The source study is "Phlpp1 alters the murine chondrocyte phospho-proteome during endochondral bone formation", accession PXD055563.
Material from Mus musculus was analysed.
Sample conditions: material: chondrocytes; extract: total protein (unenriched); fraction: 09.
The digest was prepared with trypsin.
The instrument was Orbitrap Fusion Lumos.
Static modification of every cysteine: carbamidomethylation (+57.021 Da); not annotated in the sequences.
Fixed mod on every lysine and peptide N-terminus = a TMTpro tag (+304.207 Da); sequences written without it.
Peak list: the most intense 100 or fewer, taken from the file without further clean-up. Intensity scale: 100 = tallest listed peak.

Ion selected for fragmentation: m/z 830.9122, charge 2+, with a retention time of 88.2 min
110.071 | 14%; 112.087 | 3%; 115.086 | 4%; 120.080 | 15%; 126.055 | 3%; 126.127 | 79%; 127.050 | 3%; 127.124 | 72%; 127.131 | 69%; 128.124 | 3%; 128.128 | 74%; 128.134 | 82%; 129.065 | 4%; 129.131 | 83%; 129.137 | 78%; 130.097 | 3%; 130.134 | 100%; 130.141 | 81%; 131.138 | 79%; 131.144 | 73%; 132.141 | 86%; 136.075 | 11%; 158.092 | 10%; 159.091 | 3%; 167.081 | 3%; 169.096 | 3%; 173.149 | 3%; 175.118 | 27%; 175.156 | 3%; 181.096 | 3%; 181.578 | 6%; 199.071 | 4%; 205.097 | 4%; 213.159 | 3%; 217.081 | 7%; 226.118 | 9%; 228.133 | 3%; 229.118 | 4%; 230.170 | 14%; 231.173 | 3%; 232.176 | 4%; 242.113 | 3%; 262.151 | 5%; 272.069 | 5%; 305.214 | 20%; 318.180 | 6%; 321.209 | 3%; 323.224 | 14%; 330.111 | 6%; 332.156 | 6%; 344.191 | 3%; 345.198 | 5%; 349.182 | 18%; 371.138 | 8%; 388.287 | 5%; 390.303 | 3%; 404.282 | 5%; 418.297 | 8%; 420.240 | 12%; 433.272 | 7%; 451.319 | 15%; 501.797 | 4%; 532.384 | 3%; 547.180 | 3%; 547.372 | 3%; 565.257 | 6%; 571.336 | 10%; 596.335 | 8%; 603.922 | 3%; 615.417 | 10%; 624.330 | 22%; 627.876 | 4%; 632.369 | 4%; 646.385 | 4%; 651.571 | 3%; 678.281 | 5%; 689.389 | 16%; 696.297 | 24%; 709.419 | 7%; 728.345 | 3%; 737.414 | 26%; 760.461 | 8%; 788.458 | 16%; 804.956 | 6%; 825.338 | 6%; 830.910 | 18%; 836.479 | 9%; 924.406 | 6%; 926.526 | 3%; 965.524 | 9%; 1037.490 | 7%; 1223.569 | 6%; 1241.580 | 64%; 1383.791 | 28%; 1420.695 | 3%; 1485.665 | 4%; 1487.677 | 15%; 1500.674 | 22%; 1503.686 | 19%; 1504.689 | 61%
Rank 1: DGFLVEMSESSR
How sure: 0.99
Other candidates: -
Mods: only the fixed ones
Elemental formula: C64[13C]7H114N16[15N]2O25S
Backbone bonds with an ion: 9 of 11
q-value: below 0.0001
Source protein: Active breakpoint cluster region-related protein (Abr, Q5SSL4)
Position in protein: 305-316
Protein's organism: Mus musculus
Measured neutral mass: 1659.810 Da
Order not fixed by the main ion series: G2-F3, S8-E9
Peaks accounted for: 130.134 (reporter), 132.141 (reporter), 129.131 (reporter), 128.134 (reporter), 130.141 (reporter), 126.127 (reporter), 131.138 (reporter), 129.137 (reporter), 128.128 (reporter), 131.144 (reporter), 127.124 (reporter), 127.131 (reporter), 1241.580 (y_11), 175.118 (y_1), 737.414 (b_4), 696.297 (y_6), 624.330 (b_3), 305.214 (whole tag), 830.910 (parent++), 349.182 (y_3), 120.080 (immonium F), 420.240 (b_1), 158.092 (y_1-NH3), 836.479 (b_5), 965.524 (b_6), 596.335 (a_3), 1037.490 (y_9), 709.419 (a_4), 318.180 (int(GFL)), 565.257 (y_5), 825.338 (y_7), 924.406 (y_8), 332.156 (y_3-NH3), 1223.569 (y_11-H2O), 262.151 (y_2), 678.281 (y_6-H2O), 128.124 (reporter), 112.087 (immonium R-NH3)